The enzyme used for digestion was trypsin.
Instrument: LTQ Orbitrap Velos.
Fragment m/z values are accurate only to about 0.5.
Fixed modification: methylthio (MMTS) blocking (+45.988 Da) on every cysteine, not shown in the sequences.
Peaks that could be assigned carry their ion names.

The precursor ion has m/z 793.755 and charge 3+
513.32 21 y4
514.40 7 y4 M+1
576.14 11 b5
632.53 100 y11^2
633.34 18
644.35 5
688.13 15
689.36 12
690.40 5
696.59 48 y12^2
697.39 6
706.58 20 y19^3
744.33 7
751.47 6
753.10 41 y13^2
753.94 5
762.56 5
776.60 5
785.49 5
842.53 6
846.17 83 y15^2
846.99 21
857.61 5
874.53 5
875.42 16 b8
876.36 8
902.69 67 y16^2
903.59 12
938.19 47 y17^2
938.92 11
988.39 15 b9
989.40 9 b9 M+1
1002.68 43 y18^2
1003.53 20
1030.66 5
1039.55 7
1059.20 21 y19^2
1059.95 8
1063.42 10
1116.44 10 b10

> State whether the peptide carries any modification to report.
None to report.

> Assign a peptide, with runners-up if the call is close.
CLIEALDAIQPPSRPTDKPLR
Confidence in the match: confident, 99%

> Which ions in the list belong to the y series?
y4, y11, y12, y13, y15, y16, y17, y18 and y19.

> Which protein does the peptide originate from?
Elongation factor 1-alpha (BEMITA_LOCUS5462, A0A9P0F055), residues 227 to 247 (not unique: other genes encoding it, 4).